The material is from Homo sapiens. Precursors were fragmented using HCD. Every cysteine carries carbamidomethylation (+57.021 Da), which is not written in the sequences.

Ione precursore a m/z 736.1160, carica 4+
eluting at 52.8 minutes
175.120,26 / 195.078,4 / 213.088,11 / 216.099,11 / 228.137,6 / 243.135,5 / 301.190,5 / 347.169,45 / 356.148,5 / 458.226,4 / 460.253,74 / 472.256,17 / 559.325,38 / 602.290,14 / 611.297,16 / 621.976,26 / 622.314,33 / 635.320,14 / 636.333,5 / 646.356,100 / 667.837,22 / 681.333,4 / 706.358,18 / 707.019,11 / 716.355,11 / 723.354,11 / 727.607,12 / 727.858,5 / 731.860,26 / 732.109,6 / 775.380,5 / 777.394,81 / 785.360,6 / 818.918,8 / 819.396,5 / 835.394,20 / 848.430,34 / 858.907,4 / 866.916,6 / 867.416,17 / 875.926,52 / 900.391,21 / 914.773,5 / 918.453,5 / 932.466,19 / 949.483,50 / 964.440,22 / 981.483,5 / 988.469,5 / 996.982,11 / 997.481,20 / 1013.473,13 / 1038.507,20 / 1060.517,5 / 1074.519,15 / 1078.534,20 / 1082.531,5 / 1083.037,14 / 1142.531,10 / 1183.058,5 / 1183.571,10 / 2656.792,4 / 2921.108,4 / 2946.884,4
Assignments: 175.120 [y1 +R]; 347.169 [y3 +GD]; 460.253 [y4 +I]; 559.325 [y5 +V]; 646.356 [y6 +S]; 777.394 [y7 +M]; 848.430 [y8 +A]; 949.483 [y9 +T]; 1078.534 [y10 +E]; 472.256 [b4]; 635.320 [b5 +Y]; 706.358 [b6 +A]; 835.394 [b7 +E]; 964.440 [b8 +E]; 611.297 [b10^2 +KE]; 667.837 [b11^2 +I]; 731.860 [b12^2 +Q]; 775.380 [b13^2 +S]; 875.926 [b15^2 +SN]; 932.466 [b16^2 +L]; 621.976 [b16^3]; 996.982 [b17^2 +E]; 1083.037 [b19^2 +TA]; 1060.517 [y10-H2O]; 1074.519 [b9-H2O]; 602.290 [b10-H2O^2]; 723.354 [b12-NH3^2]; 866.916 [b15-H2O^2]; 867.416 [b15-NH3^2]; 988.469 [b17-NH3^2]; 1038.507 [b18-H2O^2]; 1183.058 [b21-H2O^2]; 1183.571 [b21-NH3^2]; 216.099 [internal QS]; 228.137 [internal NL]; 243.135 [internal EI]; 458.226 [internal AEEK]; 622.314 [b16^3 iso1]; 997.481 [b17^2 iso1]
Match: RVTDYAEEKEIQSSNLETAMSVIGDR (prob. 99%)
PTMs: none | Calculated mass: 2940.4135 Da | Mass error: +7.3 ppm | Explained intensity: 84% | From protein: Huntingtin-interacting protein K (HYPK, Q9NX55) | Organism: Homo sapiens | Order not fixed by the main ion series: R1-D4, K9-E10, S14-N15, G24-D25